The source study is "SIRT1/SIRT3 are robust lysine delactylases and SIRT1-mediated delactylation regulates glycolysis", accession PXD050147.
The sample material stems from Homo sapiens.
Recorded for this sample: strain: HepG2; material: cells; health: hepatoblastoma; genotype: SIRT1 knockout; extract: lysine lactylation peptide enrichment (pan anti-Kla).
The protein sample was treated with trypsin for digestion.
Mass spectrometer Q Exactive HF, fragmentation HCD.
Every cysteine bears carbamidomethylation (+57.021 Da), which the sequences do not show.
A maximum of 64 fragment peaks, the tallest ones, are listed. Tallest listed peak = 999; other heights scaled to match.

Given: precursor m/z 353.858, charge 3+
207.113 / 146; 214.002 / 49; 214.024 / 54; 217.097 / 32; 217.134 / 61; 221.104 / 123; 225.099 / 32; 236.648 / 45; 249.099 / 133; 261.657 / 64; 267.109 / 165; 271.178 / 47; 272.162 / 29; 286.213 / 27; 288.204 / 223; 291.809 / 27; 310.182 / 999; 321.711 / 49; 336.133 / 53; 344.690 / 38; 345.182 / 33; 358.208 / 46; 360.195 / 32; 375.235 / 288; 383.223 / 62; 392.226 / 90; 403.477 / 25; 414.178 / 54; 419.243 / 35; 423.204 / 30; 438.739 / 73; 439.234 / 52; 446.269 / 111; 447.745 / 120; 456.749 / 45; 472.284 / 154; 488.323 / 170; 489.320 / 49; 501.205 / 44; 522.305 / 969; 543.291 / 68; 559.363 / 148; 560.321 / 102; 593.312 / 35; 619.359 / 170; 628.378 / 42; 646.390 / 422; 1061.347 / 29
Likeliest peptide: FEHSAK(lac)LR (confidence 0.90)
Modifications: lactylation on K6 | Chemical formula: C47H74N14O14 | Monoisotopic mass: 1058.5509 Da | Share of listed intensity explained: 25% | Backbone bonds with an ion: 6 of 7 | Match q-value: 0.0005 | Protein: Ubiquitin carboxyl-terminal hydrolase 22 (USP22, Q9UPT9) | Position in protein: 412-419 | Neutral mass: 1058.552 Da | Order taken from the database: L7-R8
Assigned peaks:
288.204 y2 +LR
488.323 y3 +K(lac)
559.363 y4 +A
646.390 y5 +S
392.226 y6^2 +H
456.749 y7^2 +E
414.178 b3 +FEH
501.205 b4 +S
271.178 y2-17
628.378 y5-18
383.223 y6-18^2
447.745 y7-18^2